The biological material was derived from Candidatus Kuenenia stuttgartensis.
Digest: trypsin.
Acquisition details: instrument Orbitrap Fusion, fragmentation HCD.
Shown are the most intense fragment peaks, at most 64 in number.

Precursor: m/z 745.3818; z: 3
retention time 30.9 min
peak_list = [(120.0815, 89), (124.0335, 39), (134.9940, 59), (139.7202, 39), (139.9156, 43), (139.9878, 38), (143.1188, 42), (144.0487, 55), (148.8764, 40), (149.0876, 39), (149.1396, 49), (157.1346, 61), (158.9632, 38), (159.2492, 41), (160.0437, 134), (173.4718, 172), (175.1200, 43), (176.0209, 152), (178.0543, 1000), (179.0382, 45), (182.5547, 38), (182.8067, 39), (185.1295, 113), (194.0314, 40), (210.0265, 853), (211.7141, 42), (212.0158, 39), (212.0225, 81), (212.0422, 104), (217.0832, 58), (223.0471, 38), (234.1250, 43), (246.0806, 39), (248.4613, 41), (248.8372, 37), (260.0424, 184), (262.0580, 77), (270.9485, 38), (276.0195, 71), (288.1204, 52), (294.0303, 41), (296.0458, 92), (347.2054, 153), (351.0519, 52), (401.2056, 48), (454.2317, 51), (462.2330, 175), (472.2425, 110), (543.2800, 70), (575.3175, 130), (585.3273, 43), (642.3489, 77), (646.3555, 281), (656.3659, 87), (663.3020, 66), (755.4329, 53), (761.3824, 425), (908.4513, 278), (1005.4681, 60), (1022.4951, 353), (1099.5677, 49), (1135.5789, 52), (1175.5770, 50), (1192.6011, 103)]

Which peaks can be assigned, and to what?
[(175.1200, "y_1"), (347.2054, "y_3"), (462.2330, "y_4"), (575.3175, "y_5"), (646.3555, "y_6"), (761.3824, "y_7"), (908.4513, "y_8"), (1022.4951, "y_9"), (1135.5789, "y_10"), (1192.6011, "y_11"), (185.1295, "b_2"), (472.2425, "b_5"), (585.3273, "b_6"), (656.3659, "b_7"), (755.4329, "b_8"), (1099.5677, "b_12"), (1005.4681, "y_9-NH3"), (1175.5770, "y_11-NH3"), (454.2317, "b_5-H2O"), (157.1346, "a_2"), (288.1204, "internal ATD"), (401.2056, "internal ATDI"), (120.0815, "F immonium")]

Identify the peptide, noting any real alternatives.
IAATDIAVTDAGLNFDAIDTAR
Confidence: 99%

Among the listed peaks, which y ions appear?
y1, y3, y4, y5, y6, y7, y8, y9, y10 and y11.

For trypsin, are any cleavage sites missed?
Zero missed sites.

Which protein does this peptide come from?
3-oxoacyl-[acyl-carrier-protein] synthase 2 (fabF, Q1PYH6, Kuenenia stuttgartiensis), residues 80 to 101.